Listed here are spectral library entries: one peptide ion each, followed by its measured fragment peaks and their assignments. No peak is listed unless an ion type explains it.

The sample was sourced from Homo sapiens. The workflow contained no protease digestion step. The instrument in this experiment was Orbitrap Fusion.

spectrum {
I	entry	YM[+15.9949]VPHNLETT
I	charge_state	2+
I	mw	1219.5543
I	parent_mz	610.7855
m/z (Th)|INTENSITY|Annotation
86.096|2|immonium L/I
110.071|2|immonium H
120.065|3|y1
136.075|5|immonium Y
203.102|2|y2-H2O
221.113|3|y2
247.108|2|b2-CH4SO
311.106|4|b2
379.668|1|b6^2+
410.174|1|b3
462.246|2|int PHNL
500.731|2|b8^2+
591.288|2|int PHNLE
758.329|2|b6
811.393|5|y7
871.417|2|b7
910.460|3|y8
1000.455|9|b8
1101.503|10|b9
1220.561|100|parent
}
Assignment confidence: near certain, 99%

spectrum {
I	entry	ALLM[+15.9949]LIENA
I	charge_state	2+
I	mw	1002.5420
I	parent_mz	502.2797
m/z (Th)|INTENSITY|Annotation
84.044|15|immonium E-H2O
86.096|100|immonium L/I
87.056|17|immonium N
102.055|12|immonium E
157.134|22|a2
185.129|21|b2
187.072|16|y2-NH3
204.099|28|y2
261.128|24|int LM[+15.9949]
298.214|20|b3
315.131|13|y3-H2O
333.142|18|y3
374.212|27|int LLM[+15.9949]
445.249|46|b4
493.769|17|parent-NH3^2+
530.340|21|a5
558.335|49|b5
671.420|85|b6
800.463|50|b7
914.504|25|b8
915.490|38|y8-NH3
}
Assignment confidence: near certain, 99%